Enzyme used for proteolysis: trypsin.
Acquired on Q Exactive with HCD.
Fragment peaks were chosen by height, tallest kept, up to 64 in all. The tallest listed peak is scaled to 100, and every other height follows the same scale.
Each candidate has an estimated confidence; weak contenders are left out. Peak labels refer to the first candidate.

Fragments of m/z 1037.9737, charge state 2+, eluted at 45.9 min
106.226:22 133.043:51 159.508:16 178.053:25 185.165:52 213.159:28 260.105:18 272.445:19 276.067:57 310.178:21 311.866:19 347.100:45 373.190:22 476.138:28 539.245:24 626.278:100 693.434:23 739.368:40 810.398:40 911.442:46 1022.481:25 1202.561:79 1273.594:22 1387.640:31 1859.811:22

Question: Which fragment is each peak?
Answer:
- 310.178: y2 +YK
- 539.245: y4 +DN
- 626.278: y5 +S
- 739.368: y6 +I
- 810.398: y7 +A
- 911.442: y8 +T
- 1202.561: y10 +YQ
- 1273.594: y11 +A
- 1387.640: y12 +N
- 213.159: b2 +LV
- 373.190: b3 +C(+57.02)
- 1022.481: y9-NH3
- 185.165: a2
- 260.105: internal VC(+57.02)
- 276.067: internal C(+57.02)D
- 347.100: internal C(+57.02)DA
- 133.043: imm C(cam)

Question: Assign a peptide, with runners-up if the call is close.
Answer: LVC(+57.02)DAENAYQTAISDNYK
Match probability: 99%
Alternatives: none found

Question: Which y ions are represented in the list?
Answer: y2, y4, y5, y6, y7, y8, y10, y11 and y12.

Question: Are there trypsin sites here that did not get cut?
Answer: Zero missed sites.

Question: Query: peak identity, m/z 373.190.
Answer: The ion at m/z 373.190 is b3, corresponding to the first 3 residues (LVC), charge 1+.

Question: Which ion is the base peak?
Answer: Identity of m/z 626.278: y5 - the last 5 residues (SDNYK), charge 1+.